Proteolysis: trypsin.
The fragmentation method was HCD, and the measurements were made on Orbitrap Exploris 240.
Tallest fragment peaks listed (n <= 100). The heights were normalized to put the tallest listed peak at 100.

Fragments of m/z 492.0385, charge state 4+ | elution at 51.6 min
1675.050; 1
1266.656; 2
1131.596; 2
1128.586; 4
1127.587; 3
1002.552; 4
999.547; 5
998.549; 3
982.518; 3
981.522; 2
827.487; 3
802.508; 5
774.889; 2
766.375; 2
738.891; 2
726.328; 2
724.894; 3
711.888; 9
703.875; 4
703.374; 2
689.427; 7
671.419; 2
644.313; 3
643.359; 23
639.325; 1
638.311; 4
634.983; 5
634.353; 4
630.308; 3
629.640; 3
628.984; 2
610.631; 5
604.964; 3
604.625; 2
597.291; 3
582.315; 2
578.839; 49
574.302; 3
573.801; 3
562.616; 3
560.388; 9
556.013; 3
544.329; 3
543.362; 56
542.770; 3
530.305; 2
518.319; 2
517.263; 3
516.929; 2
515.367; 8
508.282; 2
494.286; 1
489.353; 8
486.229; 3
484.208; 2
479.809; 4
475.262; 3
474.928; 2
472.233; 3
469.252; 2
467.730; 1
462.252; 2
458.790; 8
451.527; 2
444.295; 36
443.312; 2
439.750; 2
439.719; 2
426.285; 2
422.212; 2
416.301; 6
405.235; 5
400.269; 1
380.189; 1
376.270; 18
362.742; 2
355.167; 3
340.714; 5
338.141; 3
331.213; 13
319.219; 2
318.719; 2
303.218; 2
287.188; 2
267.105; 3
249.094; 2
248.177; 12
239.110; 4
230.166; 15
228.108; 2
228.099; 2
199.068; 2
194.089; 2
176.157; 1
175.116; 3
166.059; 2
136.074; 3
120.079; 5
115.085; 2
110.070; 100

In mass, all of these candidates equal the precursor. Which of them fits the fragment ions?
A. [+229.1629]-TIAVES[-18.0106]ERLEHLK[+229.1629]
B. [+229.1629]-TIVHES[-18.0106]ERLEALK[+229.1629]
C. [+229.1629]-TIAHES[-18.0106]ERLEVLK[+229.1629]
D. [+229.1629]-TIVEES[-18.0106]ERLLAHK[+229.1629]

Answer: B ([+229.1629]-TIVHES[-18.0106]ERLEALK[+229.1629]). In terms of matched b and y ions, the counts are 5 for A, 20 for B, 5 for C and 6 for D.

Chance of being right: 0.85
Peaks accounted for:
y1 376.27
y2 489.35
y3 560.39
y4 689.43
y5 802.51
y6²⁺ 479.81
y7²⁺ 544.33
y8²⁺ 578.84
y9²⁺ 643.36
y10²⁺ 711.89
y10³⁺ 474.93
b1 331.21
b2 444.30
b3 543.36
b4²⁺ 340.71
b5²⁺ 405.24
b8²⁺ 582.32
b10²⁺ 703.37
b10³⁺ 469.25
b11²⁺ 738.89
y4-H2O 671.42
y9-H2O²⁺ 634.35
b2-H2O 426.29
b8-NH3²⁺ 573.80
a1 303.22
a2 416.30
a3 515.37
ES[-18.0106] internal 199.07
HE-CO internal 239.11
HE-H2O internal 249.09
HE internal 267.11
S[-18.0106]ER internal 355.17
ES[-18.0106]ER internal 484.21
imm H 110.07
cleaved tag 230.17
y10³⁺ iso1 475.26
b8-NH3²⁺ iso1 574.30